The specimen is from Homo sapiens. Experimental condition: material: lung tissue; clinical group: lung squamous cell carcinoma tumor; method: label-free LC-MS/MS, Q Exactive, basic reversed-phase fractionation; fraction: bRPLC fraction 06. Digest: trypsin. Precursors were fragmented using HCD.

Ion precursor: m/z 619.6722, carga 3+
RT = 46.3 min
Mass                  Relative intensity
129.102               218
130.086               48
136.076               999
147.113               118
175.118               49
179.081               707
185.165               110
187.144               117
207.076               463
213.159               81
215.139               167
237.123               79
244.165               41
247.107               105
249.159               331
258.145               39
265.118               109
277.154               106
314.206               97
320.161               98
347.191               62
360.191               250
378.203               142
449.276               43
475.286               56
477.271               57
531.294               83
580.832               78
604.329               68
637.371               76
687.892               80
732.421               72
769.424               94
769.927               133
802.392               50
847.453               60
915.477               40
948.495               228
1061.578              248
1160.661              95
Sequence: (+43.01)-YLYTLVITDKEKAEK (very high)
Modifications: carbamylation on the N-terminus
Mass error: +0.9 ppm
Explained intensity: 96%
Bond coverage: 13 of 14
Protein's organism: Homo sapiens
Observed mass: 1855.995 Da
Stretches of unproven order: A13-E14
Fragment assignments: imm Y at 136.08, a1 at 179.08, b1 at 207.08, LY-CO internal at 249.16, LYT-H2O internal at 360.19, y9 at 1061.58, y8 at 948.50, y1-H2O at 129.10, TL internal at 215.14, LYT internal at 378.20, y13++ iso1 at 769.93, y1 at 147.11, TL-CO internal at 187.14, LV-CO internal at 185.17, YT internal at 265.12, LY internal at 277.15, YT-H2O internal at 247.11, b2 at 320.16, TLV internal at 314.21, y10 at 1160.66, y13++ at 769.42, y9++ at 531.29, LV internal at 213.16, y12++ at 687.89, YT-CO internal at 237.12, y10++ at 580.83, y11++ at 637.37, y6 at 732.42, y5 at 604.33, y3 at 347.19, y7 at 847.45, YTLV internal at 477.27, y4 at 475.29, y1-NH3 at 130.09, y2-H2O at 258.15